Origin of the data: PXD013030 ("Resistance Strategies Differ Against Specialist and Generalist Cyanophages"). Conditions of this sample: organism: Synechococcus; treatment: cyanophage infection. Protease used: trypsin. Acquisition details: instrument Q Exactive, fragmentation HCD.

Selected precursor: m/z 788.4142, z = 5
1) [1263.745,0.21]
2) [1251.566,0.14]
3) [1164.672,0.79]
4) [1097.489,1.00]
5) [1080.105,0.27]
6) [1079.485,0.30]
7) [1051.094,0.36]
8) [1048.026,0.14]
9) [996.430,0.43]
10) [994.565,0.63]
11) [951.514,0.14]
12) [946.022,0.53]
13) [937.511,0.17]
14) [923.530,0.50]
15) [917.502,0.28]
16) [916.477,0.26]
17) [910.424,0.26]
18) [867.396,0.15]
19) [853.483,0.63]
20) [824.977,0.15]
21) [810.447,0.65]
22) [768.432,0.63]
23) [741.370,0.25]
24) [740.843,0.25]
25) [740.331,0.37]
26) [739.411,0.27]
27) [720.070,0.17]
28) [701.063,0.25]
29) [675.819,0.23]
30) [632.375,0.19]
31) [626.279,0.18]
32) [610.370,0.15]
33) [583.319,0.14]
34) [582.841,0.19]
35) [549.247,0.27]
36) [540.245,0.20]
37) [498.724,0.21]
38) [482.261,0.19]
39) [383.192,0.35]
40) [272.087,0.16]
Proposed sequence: TPGHPETFETPGVEVTTGPLGQGISNAVGLAIAEAHLAAK
Estimated probability: 0.99
Modifications: none
Molecular formula: C174H277N47O57
Precursor error: +3.2 ppm
Share of listed intensity explained: 87%
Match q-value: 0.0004
Neutral mass: 3937.035 Da
Order taken from the database: T1-F8, P11-G12, V15-T17, P19-L20, S25-A27, G29-L30, A35-K40
Peaks accounted for:
610.370  y6
739.411  y7 +E
810.447  y8 +A
923.530  y9 +I
994.565  y10 +A
1164.672  y12 +GL
582.841  y12 2+
1263.745  y13 +V
632.375  y13 2+
768.432  y16 2+ +SNA
824.977  y17 2+ +I
853.483  y18 2+ +G
917.502  y19 2+ +Q
946.022  y20 2+ +G
1051.094  y22 2+ +PL
701.063  y22 3+
720.070  y23 3+ +G
867.396  b8
996.430  b9 +E
498.724  b9 2+
1097.489  b10 +T
549.247  b10 2+
1251.566  b12 +PG
626.279  b12 2+
675.819  b13 2+ +V
740.331  b14 2+ +E
937.511  y20-NH3 2+
1079.485  b10-H2O
540.245  b10-H2O 2+
910.424  b18-H2O 2+
383.192  int(PGVE)
482.261  int(PGVEV)